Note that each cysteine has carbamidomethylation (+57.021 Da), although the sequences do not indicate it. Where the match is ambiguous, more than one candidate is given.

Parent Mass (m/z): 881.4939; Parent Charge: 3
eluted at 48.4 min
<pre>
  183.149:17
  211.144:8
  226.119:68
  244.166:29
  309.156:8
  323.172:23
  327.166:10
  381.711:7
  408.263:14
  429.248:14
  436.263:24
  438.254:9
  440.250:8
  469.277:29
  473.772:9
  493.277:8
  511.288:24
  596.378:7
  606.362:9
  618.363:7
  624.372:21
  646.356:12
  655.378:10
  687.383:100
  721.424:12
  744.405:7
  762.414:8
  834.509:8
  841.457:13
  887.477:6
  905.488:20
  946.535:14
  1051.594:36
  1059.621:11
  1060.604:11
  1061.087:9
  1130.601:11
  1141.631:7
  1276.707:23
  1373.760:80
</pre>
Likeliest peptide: (pyro)-QVPQPIPQTLALPPQPLWSVPQPK (fairly high)
Elemental formula: C126H196N30O32; Theoretical neutral mass: 2641.4632 Da; Precursor mass error: -1.3 ppm; Share of listed intensity explained: 70%; Backbone bonds with an ion: 8 of 23; From protein: Beta-casein (CSN2, P05814); Residues: 152-175; Organism: Homo sapiens; Measured neutral mass: 2641.460 Da
Peaks accounted for: 244.166 [y2] | 469.277 [y4] | 655.378 [y6] | 841.457 [y7] | 1051.594 [y9] | 1276.707 [y11] | 1373.760 [y12] | 687.383 [y12++] | 646.356 [b6] | 618.363 [a6] | 183.149 [int. PI-CO] | 211.144 [int. PI] | 226.119 [int. PQ] | 309.156 [int. PQT-H2O] | 323.172 [int. PQP] | 327.166 [int. PQT] | 440.250 [int. IPQT] | 511.288 [int. PQTLA] | 624.372 [int. PQTLAL]

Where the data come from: Biological source: Homo sapiens. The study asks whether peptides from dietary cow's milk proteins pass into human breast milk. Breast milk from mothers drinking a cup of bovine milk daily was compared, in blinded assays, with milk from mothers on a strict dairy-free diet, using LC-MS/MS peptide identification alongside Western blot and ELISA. Recorded for this sample: material: breast milk. Fragmentation mode: HCD.